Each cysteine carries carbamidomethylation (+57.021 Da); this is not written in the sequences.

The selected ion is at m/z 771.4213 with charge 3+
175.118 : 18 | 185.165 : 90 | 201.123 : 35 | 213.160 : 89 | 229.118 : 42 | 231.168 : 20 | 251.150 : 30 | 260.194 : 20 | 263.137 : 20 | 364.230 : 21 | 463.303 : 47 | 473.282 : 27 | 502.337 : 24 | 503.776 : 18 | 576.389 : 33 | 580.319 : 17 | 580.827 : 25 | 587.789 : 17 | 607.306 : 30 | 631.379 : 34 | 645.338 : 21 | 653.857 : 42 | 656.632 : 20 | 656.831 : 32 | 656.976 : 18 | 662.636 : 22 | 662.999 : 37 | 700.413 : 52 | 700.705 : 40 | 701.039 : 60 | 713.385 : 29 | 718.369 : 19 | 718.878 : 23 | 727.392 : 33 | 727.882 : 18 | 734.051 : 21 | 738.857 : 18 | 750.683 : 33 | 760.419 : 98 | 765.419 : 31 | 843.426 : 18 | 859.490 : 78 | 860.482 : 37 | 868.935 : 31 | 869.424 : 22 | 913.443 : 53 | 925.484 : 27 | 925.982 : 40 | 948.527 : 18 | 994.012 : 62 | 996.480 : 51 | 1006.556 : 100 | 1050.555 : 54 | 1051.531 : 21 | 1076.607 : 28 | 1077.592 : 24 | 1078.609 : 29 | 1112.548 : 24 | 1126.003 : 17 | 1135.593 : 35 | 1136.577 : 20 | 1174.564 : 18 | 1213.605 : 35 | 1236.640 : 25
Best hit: IVLHIKEDQTEFVEENKIK (0.99)
PTMs: none
Formula: C104H170N26O33
Precursor mass error: -0.1 ppm
Intensity explained: 62%
Cleavages seen: 12 of 18
From protein: Heat shock protein 83 (PSYICH_LOCUS6108, A0A9P0GD21)
Residues: 179-197
Taxon: Psylliodes chrysocephalus
Order not shown by the fragments: I1-V2, K6-Q9, N16-K17, I18-K19
Peak labels: a2 (185.17); VE-28 internal (201.12); b2 (213.16); VE internal (229.12); LH internal (251.15); y2 (260.19); b4 (463.30); y4 (502.34); y8^2 (503.78); b5 (576.39); b10-18^2 (580.32); b10-17^2 (580.83); y5 (631.38); b11-17^2 (645.34); b11^2 (653.86); y17^3 (700.71); y17^3 M+1 (701.04); b12-18^2 (718.37); b12-17^2 (718.88); b12^2 (727.39); y6 (760.42); p-18^3 (765.42); y7 (859.49); y14^2 (868.94); y15^2 (925.48); y15^2 M+1 (925.98); y16^2 (994.01); y8 (1006.56); y17^2 (1050.56); b9 (1076.61); y9 (1135.59); y10 (1236.64)

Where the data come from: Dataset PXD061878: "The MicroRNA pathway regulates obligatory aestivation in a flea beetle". The origin of the sample is Psylliodes chrysocephalus. Enzyme: trypsin. Measured on Q Exactive (HCD).